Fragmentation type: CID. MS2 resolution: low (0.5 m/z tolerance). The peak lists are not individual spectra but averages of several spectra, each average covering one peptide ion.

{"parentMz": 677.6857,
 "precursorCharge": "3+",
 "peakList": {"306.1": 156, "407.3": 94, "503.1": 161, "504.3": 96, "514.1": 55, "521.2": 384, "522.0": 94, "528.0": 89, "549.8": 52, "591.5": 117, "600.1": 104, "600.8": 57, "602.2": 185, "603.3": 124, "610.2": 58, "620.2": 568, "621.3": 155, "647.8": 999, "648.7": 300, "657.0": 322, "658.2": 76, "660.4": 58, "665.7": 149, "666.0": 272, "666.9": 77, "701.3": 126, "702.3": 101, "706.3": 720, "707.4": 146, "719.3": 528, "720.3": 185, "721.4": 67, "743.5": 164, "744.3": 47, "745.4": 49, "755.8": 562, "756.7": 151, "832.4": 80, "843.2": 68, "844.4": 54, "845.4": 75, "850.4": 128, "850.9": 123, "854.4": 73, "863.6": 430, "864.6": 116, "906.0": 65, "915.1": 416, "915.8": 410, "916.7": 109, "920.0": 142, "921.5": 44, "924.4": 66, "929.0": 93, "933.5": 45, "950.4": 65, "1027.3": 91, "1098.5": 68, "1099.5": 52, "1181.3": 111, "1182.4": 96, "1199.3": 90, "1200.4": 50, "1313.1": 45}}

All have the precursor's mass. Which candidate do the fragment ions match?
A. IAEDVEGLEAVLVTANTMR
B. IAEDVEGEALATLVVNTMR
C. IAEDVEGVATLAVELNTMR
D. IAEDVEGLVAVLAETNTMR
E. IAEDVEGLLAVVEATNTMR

The answer is B. Count the b and y ions that match: 9 for A, 16 for B, 9 for C, 7 for D and 8 for E.

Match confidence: 99%
Annotation:
- y(2), 306.1
- y(9)²⁺ or y(4)-H2O, 503.1
- b(10)²⁺, 514.1
- y(4), 521.2
- b(11)²⁺, 549.8
- b(12)-H2O²⁺, 591.5
- b(12)²⁺, 600.1
- y(5)-H2O, 602.2
- y(5), 620.2
- y(5) 13C, 621.3
- b(13)-H2O²⁺, 647.8
- b(13)²⁺, 657.0
- y(6)-H2O, 701.3
- b(14)²⁺, 706.3
- y(6), 719.3
- y(6) 13C, 720.3
- y(14)-H2O²⁺, 743.5
- b(15)²⁺, 755.8
- y(7), 832.4
- b(8), 843.2
- y(16)-H2O²⁺, 850.4
- b(17)-H2O²⁺, 854.4
- b(17)²⁺, 863.6
- y(17)-H2O²⁺, 915.1
- b(18)-H2O²⁺, 920.0
- y(17)²⁺, 924.4
- b(18)²⁺, 929.0
- y(8), 933.5
- y(18)-H2O²⁺, 950.4
- b(10), 1027.3
- b(11), 1098.5
- b(11) 13C, 1099.5